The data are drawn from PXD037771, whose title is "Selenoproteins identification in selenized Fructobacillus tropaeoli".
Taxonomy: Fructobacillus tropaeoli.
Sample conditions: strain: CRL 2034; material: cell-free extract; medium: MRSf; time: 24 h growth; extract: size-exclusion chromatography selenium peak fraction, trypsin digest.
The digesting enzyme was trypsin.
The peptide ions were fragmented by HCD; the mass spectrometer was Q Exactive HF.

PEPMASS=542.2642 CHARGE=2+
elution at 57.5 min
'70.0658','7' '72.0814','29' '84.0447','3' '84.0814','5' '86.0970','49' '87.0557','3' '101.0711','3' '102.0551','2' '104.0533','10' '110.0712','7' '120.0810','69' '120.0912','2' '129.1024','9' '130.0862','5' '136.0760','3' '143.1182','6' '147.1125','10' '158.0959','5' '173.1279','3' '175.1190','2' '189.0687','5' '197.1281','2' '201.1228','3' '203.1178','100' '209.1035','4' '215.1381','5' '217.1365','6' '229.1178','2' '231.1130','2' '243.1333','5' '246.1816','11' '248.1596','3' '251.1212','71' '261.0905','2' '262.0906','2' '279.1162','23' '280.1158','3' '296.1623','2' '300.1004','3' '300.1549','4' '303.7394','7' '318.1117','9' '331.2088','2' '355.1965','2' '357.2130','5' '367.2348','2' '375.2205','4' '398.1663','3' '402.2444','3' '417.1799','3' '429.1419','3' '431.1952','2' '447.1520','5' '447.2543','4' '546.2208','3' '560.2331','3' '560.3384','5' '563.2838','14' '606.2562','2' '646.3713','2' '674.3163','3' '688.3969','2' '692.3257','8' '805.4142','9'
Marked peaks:
m/z 147.1125: y_1 +K
m/z 246.1816: y_2 +V
m/z 375.2205: y_3 +E
m/z 563.2838: y_5 +GM
m/z 692.3257: y_6 +E
m/z 805.4142: y_7 +L
m/z 279.1162: b_2 +FM
m/z 129.1024: y_1-H2O
m/z 130.0862: y_1-NH3
m/z 357.2130: y_3-H2O
m/z 674.3163: y_6-H2O
m/z 251.1212: a_2
m/z 189.0687: internal GM
m/z 201.1228: internal EV-CO
m/z 215.1381: internal LE-CO
m/z 229.1178: internal EV
m/z 243.1333: internal LE
m/z 261.0905: internal ME
m/z 300.1004: internal EGM-H2O
m/z 300.1549: internal LEG
m/z 318.1117: internal EGM
m/z 417.1799: internal GMEV
m/z 431.1952: internal MLEG
m/z 447.1520: internal EGME
m/z 72.0814: imm(V)
m/z 84.0447: imm(E-H2O)
m/z 84.0814: imm(K-NH3)
m/z 86.0970: imm(L/I)
m/z 102.0551: imm(E)
m/z 104.0533: imm(M)
m/z 120.0810: imm(F)
Proposed peptides:
1) FMLEGMEVK	almost certain
Chemical formula: C48H78N10O14S2; Monoisotopic mass: 1082.5140 Da; Backbone bonds with an ion: 6 of 8; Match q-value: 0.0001; Protein match: Elongation factor P (efp, A0A3F3H0B9); Residues: 105-113; Observed mass: 1082.514 Da; Order taken from the database: F1-M2, G5-M6